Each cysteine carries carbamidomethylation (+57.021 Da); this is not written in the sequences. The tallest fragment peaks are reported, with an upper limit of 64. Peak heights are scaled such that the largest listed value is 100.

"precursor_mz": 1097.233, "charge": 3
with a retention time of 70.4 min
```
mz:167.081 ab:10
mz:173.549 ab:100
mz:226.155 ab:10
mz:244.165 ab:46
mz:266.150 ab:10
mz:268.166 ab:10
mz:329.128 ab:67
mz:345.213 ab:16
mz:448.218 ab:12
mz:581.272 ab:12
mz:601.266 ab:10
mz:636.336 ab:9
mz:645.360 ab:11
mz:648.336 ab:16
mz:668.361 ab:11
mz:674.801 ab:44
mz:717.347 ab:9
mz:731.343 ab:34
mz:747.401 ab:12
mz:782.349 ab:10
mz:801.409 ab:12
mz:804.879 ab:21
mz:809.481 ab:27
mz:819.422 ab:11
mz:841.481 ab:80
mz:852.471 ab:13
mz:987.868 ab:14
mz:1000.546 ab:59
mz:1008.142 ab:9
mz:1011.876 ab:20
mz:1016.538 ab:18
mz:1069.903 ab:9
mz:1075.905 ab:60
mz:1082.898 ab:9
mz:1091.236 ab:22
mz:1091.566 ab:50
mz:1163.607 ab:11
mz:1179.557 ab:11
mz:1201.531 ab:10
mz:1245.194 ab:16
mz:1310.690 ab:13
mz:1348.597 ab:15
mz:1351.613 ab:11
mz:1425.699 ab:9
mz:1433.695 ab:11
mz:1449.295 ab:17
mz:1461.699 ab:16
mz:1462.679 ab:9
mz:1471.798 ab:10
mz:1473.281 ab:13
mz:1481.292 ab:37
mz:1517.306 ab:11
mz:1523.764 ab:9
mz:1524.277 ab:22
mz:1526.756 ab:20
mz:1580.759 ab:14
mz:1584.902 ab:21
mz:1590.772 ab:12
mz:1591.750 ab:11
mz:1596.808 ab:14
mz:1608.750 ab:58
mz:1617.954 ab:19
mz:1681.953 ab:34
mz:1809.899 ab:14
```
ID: CPAPNLEGGPSVFIFPPNIKDVLM[Oxidation]ISLTPK, carrying a sodium ion in place of a proton (+21.982 Da) at an undetermined site [0.40]; alternatively other [0.60]
Measured neutral mass: 3288.677 Da
Matched peaks:
```
mz:167.081 ab:10 ?
mz:173.549 ab:100 ?
mz:226.155 ab:10 y2-H2O
mz:244.165 ab:46 y2
mz:266.150 ab:10 int PAP
mz:268.166 ab:10 ?
mz:329.128 ab:67 b3
mz:345.213 ab:16 y3
mz:448.218 ab:12 ?
mz:581.272 ab:12 ?
mz:601.266 ab:10 ?
mz:636.336 ab:9 ?
mz:645.360 ab:11 ?
mz:648.336 ab:16 ?
mz:668.361 ab:11 ?
mz:674.801 ab:44 ?
mz:717.347 ab:9 ?
mz:731.343 ab:34 ?
mz:747.401 ab:12 ?
mz:782.349 ab:10 ?
mz:801.409 ab:12 ?
mz:804.879 ab:21 ?
mz:809.481 ab:27 y15-CH4SO 2+
mz:819.422 ab:11 ?
mz:841.481 ab:80 y15 2+
mz:852.471 ab:13 ?
mz:987.868 ab:14 y27 3+
mz:1000.546 ab:59 ?
mz:1008.142 ab:9 ?
mz:1011.876 ab:20 ?
mz:1016.538 ab:18 ?
mz:1069.903 ab:9 ?
mz:1075.905 ab:60 parent-CH4SO 3+
mz:1082.898 ab:9 ?
mz:1091.236 ab:22 parent-H2O 3+
mz:1091.566 ab:50 parent-NH3 3+
mz:1163.607 ab:11 ?
mz:1179.557 ab:11 ?
mz:1201.531 ab:10 b12
mz:1245.194 ab:16 ?
mz:1310.690 ab:13 y24-NH3 2+
mz:1348.597 ab:15 b13
mz:1351.613 ab:11 ?
mz:1425.699 ab:9 ?
mz:1433.695 ab:11 ?
mz:1449.295 ab:17 y27-CH4SO 2+
mz:1461.699 ab:16 ?
mz:1462.679 ab:9 ?
mz:1471.798 ab:10 ?
mz:1473.281 ab:13 ?
mz:1481.292 ab:37 y27 2+
mz:1517.306 ab:11 ?
mz:1523.764 ab:9 b28 2+
mz:1524.277 ab:22 b28 2+ isotope
mz:1526.756 ab:20 ?
mz:1580.759 ab:14 a15
mz:1584.902 ab:21 y14
mz:1590.772 ab:12 ?
mz:1591.750 ab:11 ?
mz:1596.808 ab:14 ?
mz:1608.750 ab:58 b15
mz:1617.954 ab:19 y15-CH4SO
mz:1681.953 ab:34 y15
mz:1809.899 ab:14 ?
```

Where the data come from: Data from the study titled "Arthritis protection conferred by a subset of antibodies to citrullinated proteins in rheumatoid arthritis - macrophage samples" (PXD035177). The sample was sourced from Mus musculus. Sample conditions: material: macrophage protein extract; treatment: LPS stimulation overnight; dose: 500 ng/ml LPS; extract: immunoprecipitation with biotinylated monoclonal antibody. Peptides were generated by digestion with trypsin. Acquisition: HCD on Orbitrap Fusion Lumos.